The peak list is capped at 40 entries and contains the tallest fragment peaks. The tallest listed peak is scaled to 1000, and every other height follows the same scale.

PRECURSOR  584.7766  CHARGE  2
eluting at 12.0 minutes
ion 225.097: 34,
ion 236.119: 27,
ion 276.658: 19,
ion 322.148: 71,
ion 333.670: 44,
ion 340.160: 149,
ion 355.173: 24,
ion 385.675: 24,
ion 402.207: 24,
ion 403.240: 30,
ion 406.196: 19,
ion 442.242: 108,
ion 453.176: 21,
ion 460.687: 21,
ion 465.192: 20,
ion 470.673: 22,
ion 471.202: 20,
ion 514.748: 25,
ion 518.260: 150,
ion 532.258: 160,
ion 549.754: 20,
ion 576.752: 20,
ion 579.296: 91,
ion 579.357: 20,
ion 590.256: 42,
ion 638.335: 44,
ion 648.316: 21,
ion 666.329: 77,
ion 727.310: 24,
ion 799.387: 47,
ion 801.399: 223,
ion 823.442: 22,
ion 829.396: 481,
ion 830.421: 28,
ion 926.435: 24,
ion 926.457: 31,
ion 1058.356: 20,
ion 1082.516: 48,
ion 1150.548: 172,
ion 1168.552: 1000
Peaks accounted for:
340.160  y3
590.256  y5
727.310  y6
442.242  b4
579.296  b5
666.329  b6
333.670  b6(2+)
829.396  b7
926.457  b8
532.258  b9(2+)
225.097  y2-18
322.148  y3-18
648.316  b6-18
406.196  b7-18(2+)
638.335  a6
801.399  a7
1168.552  precursor
Possible peptides:
1. GRVEHSYPHS	secure
PTMs: none
Formula: C50H73N17O16
Theoretical neutral mass: 1167.5421 Da
Mass error: -3.0 ppm
Intensity explained: 76%
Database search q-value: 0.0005
Protein: Isoleucine--tRNA ligase (ileS, Q9AAA5)
Organism: Caulobacter vibrioides
Precursor neutral mass: 1167.539 Da
Peptide ends: one end was not made by the enzyme
Order not shown by the fragments: G1-E4

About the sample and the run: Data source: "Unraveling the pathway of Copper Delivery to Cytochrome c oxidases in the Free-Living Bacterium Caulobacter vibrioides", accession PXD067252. The sample was prepared from Caulobacter vibrioides NA1000. Proteins were cut into peptides with trypsin. Note that the instrument was timsTOF Pro.